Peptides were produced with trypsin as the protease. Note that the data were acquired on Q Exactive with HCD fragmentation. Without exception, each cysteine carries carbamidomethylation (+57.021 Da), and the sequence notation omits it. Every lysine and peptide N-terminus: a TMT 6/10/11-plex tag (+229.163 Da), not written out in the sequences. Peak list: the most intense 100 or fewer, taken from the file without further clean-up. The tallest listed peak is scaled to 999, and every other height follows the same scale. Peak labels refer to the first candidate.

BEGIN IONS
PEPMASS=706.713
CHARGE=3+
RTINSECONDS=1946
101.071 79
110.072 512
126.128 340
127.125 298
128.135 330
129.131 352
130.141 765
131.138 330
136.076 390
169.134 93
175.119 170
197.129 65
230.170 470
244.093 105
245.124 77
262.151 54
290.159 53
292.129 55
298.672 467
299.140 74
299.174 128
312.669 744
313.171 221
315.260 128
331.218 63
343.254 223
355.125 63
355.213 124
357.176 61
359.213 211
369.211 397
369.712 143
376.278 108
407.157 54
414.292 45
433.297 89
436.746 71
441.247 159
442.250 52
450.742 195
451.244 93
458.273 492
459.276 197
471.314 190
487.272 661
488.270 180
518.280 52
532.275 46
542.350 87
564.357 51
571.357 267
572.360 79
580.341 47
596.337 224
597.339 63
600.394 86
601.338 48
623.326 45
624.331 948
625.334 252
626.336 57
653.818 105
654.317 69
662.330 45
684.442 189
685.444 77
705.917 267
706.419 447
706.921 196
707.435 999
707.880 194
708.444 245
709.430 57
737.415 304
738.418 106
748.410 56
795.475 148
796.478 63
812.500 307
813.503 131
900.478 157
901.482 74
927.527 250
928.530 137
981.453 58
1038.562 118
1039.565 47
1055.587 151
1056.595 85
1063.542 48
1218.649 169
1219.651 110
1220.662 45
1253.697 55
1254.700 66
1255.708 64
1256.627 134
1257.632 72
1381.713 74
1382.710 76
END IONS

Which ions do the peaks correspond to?
Imm-Q: 101.071
Imm-H: 110.072
reporter ion: 126.128
reporter ion: 127.125
reporter ion: 128.135
reporter ion: 129.131
reporter ion: 130.141
reporter ion: 131.138
Imm-Y: 136.076
int. PV-CO: 169.134
y1: 175.119
int. PV: 197.129
tag ion: 230.170
int. QD: 244.093
y2-NH3: 245.124
y2: 262.151
int. YQ: 292.129
b3^2+: 312.669
b3^2+ iso1: 313.171
a1: 331.218
int. DQL: 357.176
b1: 359.213
b4^2+: 369.211
b4^2+ iso1: 369.712
int. YQD: 407.157
y4-NH3: 441.247
y4-NH3 iso1: 442.250
b5^2+: 450.742
b5^2+ iso1: 451.244
y4: 458.273
y4 iso1: 459.276
b2: 487.272
b6^2+: 532.275
y5: 571.357
y5 iso1: 572.360
a3: 596.337
a3 iso1: 597.339
b3: 624.331
b3 iso1: 625.334
b3 iso2: 626.336
b8^2+: 653.818
b8^2+ iso1: 654.317
y6: 684.442
y6 iso1: 685.444
b4: 737.415
b4 iso1: 738.418
y7-NH3: 795.475
y7-NH3 iso1: 796.478
y7: 812.500
y7 iso1: 813.503
b5: 900.478
b5 iso1: 901.482
y8: 927.527
y8 iso1: 928.530
y9-NH3: 1038.562
y9-NH3 iso1: 1039.565
y9: 1055.587
y9 iso1: 1056.595
b6: 1063.542
y10: 1218.649
y10 iso1: 1219.651
y10 iso2: 1220.662
y11: 1381.713
y11 iso1: 1382.710

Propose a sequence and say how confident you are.
EQHLYYQDQLLPVSR
Estimated probability: 99%
Not ruled out: -

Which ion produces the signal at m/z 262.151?
That's y2 at m/z 262.151, in other words the last 2 residues (SR), charge 1+.

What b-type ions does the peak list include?
b1, b2, b3, b4, b5, b6 and b8.

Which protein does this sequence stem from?
Tryptase beta-2 (TPSB2, P20231), residues 92 to 106 (not unique: other genes encoding it, 2).